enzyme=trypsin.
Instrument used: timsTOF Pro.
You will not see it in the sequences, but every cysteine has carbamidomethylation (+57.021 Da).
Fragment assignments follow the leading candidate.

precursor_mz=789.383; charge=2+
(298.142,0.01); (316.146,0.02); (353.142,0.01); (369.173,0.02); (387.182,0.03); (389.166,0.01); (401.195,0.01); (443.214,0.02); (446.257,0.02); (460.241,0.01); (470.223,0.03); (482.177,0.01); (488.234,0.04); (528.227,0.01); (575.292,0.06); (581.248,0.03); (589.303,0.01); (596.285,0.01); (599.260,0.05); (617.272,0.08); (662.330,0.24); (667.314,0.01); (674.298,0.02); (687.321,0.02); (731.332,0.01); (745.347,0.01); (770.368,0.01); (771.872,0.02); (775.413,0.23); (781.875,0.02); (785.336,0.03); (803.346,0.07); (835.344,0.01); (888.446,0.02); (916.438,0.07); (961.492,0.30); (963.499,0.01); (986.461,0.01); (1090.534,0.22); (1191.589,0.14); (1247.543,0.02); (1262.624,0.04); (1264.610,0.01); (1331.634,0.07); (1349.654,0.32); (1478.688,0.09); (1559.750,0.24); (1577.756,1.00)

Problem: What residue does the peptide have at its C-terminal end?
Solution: Lysine, written K.

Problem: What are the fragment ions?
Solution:
446.257  y4
575.292  y5
662.330  y6
775.413  y7
961.492  y8
1090.534  y9
1191.589  y10
596.285  y10++
1262.624  y11
1349.654  y12
1478.688  y13
316.146  b3
387.182  b4
488.234  b5
617.272  b6
803.346  b7
916.438  b8
1247.543  b11
1331.634  y12-H2O
731.332  y13-NH3++
298.142  b3-H2O
369.173  b4-H2O
470.223  b5-H2O
599.260  b6-H2O
785.336  b7-H2O
1577.756  prec
389.166  int(ESAT)

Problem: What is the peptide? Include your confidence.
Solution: {"VESATEWISEDLAK": "99%"}

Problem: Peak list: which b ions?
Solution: b3, b4, b5, b6, b7, b8 and b11.

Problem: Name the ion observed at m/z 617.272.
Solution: The ion b6 gives the peak at m/z 617.272; it corresponds to the first 6 residues (VESATE), charge 1+.

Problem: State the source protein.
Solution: Probable electron transfer flavoprotein subunit alpha (PDIGIT_LOCUS7168, A0A9W4XJD6), residues 208 to 221.

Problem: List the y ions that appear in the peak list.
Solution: y4, y5, y6, y7, y8, y9, y10, y11, y12 and y13.